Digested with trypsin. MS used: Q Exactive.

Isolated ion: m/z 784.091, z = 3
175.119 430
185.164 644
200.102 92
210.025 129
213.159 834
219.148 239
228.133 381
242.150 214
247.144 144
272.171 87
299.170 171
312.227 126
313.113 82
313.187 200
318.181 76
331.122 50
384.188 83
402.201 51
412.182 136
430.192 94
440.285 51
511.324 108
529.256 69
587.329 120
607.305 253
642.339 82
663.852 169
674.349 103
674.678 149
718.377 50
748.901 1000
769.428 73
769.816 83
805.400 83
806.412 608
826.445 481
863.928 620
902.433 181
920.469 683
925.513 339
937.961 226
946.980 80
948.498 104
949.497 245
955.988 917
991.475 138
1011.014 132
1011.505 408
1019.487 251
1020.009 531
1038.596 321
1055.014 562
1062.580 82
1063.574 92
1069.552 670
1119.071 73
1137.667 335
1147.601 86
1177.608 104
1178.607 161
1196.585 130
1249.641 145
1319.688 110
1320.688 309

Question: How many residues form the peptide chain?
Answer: The peptide is 21 residues long.

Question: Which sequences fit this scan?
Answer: IVVQALDDGLLPAEHLGRYDR (99%)

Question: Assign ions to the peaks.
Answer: 748.90: y13^2 | 955.99: y17^2 | 213.16: b2 | 920.47: y16^2 | 1069.55: y19^2 | 185.16: a2 | 863.93: y15^2 | 806.41: y14^2 | 1020.01: y18^2 | 175.12: y1 | 1011.51: y18-NH3^2 | 228.13: internal VQ | 607.31: y10^2 | 313.19: internal QAL | 299.17: internal VQA | 663.85: y11^2 | 1011.01: y18-H2O^2 | 1196.59: y10-NH3 | 312.23: b3 | 511.32: b5 | 200.10: internal QA | 946.98: y17-H2O^2 | 440.29: b4

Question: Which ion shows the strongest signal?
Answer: The ion at m/z 748.901 is y13^2, corresponding to the last 13 residues (GLLPAEHLGRYDR), charge 2+.

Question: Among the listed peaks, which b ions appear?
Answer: b2, b3, b4 and b5.

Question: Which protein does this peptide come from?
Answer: Pyochelin synthetase PchE (pchE, G3XCV2), residues 1176 to 1196.

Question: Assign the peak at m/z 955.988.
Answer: Assignment for m/z 955.988: y17^2, i.e. the last 17 residues (ALDDGLLPAEHLGRYDR), charge 2+.